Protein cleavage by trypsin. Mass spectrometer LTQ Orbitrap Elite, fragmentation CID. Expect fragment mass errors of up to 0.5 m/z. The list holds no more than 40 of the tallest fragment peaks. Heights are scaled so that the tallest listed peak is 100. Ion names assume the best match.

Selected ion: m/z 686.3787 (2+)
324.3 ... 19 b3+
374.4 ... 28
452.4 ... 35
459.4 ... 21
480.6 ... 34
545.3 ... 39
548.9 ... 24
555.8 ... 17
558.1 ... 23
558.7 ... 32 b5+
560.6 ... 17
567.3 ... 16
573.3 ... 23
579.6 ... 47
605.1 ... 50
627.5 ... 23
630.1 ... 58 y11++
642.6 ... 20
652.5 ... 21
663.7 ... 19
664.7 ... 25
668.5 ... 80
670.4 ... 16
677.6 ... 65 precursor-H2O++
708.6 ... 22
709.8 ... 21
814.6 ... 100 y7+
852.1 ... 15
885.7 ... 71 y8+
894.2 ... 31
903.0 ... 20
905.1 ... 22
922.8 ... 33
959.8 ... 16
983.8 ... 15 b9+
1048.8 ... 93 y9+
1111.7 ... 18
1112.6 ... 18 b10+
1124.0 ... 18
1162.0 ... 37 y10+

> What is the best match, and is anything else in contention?
* LPIYAPNVDELK | 99%

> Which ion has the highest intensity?
The signal at m/z 814.6 is annotated y7+: the last 7 residues (PNVDELK), charge 1+.

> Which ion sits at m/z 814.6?
The ion y7+ gives the peak at m/z 814.6; it corresponds to the last 7 residues (PNVDELK), charge 1+.